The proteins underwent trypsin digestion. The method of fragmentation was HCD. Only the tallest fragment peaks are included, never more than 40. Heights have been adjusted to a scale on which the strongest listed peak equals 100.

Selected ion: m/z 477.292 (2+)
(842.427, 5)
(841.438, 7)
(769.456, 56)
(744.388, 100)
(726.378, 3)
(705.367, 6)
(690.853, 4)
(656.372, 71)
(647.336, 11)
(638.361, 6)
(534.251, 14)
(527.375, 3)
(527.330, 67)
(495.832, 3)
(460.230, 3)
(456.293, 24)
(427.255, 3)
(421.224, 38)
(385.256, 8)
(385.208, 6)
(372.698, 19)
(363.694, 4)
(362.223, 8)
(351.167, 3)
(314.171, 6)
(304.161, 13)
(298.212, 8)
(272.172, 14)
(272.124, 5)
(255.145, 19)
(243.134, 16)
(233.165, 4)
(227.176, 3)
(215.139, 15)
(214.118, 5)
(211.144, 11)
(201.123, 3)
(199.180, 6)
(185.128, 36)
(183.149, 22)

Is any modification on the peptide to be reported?
None to report.

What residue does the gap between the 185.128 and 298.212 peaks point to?
A difference of 113.084 is observed; it matches leucine or isoleucine (L/I), residue mass 113.084.

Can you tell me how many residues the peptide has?
9 residues in total.

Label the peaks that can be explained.
y2 at 272.172, y3 at 385.256, y4 at 456.293, y5 at 527.330, y6 at 656.372, y7 at 769.456, b2 at 185.128, b3 at 298.212, b4 at 427.255, y2-NH3 at 255.145, y6-H2O at 638.361, LP-CO internal at 183.149, LL-CO internal at 199.180, LP internal at 211.144, LE-CO internal at 215.139, LL internal at 227.176, LE internal at 243.134, EAA internal at 272.124, LEA internal at 314.171, LEAA internal at 385.208

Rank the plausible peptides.
ALLEAALPR 99%

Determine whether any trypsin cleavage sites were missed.
None present.

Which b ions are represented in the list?
b2, b3 and b4.

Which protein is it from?
Transcription-repair-coupling factor (mfd, Q8KEN4), residues 292 to 300.

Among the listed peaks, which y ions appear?
y2, y3, y4, y5, y6 and y7.